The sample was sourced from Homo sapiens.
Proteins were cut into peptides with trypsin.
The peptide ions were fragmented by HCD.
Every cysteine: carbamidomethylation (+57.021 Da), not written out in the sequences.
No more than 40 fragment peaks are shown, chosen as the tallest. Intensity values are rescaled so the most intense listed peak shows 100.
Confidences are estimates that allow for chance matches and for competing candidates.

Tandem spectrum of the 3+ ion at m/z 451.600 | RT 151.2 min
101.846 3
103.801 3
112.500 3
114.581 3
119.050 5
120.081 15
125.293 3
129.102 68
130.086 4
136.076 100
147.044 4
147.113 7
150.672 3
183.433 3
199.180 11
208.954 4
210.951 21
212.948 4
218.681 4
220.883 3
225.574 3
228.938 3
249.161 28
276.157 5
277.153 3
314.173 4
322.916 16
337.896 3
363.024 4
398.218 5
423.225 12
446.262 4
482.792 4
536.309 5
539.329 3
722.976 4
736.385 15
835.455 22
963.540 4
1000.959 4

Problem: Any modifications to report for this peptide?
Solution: None to report.

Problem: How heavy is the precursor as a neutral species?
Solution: Subtract 1.00728 from the m/z and multiply the result by 3: 1351.778 Da.

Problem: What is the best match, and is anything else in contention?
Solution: YLLKVAELFEK (very high)

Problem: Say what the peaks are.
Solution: 147.113 -> y1, 276.157 -> y2, 423.225 -> y3, 536.309 -> y4, 736.385 -> y6, 835.455 -> y7, 963.540 -> y8, 277.153 -> b2, 539.329 -> b9²⁺, 129.102 -> y1-H2O, 130.086 -> y1-NH3, 249.161 -> a2, 314.173 -> int AEL, 120.081 -> immonium F, 136.076 -> immonium Y

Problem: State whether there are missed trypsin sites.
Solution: 1 skipped, after K4.